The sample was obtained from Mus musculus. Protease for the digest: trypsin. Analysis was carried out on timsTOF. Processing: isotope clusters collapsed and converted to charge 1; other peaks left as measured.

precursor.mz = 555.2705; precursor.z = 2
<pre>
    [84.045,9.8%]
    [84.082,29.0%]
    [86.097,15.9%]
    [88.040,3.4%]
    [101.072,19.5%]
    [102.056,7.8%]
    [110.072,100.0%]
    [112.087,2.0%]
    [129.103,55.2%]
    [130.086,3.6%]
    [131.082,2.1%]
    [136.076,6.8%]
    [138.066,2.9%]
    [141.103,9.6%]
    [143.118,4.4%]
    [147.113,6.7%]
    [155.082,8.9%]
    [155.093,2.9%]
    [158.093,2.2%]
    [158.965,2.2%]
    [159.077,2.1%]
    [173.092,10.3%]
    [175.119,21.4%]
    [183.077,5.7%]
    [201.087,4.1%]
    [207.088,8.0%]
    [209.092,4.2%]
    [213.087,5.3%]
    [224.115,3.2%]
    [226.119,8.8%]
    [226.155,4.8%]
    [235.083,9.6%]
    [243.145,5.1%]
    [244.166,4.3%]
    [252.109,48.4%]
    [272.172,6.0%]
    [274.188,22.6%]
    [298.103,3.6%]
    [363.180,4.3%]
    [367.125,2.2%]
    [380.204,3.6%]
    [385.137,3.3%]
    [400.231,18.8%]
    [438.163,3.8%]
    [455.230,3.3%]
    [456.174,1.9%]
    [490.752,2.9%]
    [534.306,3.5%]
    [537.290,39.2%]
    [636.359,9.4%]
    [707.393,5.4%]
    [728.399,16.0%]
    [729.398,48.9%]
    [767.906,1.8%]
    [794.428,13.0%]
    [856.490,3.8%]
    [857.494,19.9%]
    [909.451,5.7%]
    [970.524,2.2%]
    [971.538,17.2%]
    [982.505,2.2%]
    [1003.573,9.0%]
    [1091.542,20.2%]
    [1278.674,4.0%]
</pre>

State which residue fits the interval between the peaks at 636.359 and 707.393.
A gap of 71.034 fits alanine (A), residue mass 71.037.

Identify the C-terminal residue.
Residue: arginine (R).

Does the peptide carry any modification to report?
No.

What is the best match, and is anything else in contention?
EADSAVHGAPR - confident, 99%

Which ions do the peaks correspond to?
175.12: y1 +R, 272.17: y2 +P, 400.23: y4 +GA, 537.29: y5 +H, 636.36: y6 +V, 707.39: y7 +A, 794.43: y8 +S, 909.45: y9 +D, 455.23: y9++, 490.75: y10++ +A, 201.09: b2 +EA, 158.09: y1-NH3, 183.08: b2-H2O, 298.10: b3-H2O, 385.14: b4-H2O, 456.17: b5-H2O, 102.06: a1, 173.09: a2, 226.12: internal-GAP, 363.18: internal-HGAP, 84.05: Imm-E-H2O, 88.04: Imm-D, 110.07: Imm-H, 112.09: Imm-R-NH3

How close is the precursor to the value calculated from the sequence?
Theoretical m/z = 555.2703, thus error = +0.3 ppm.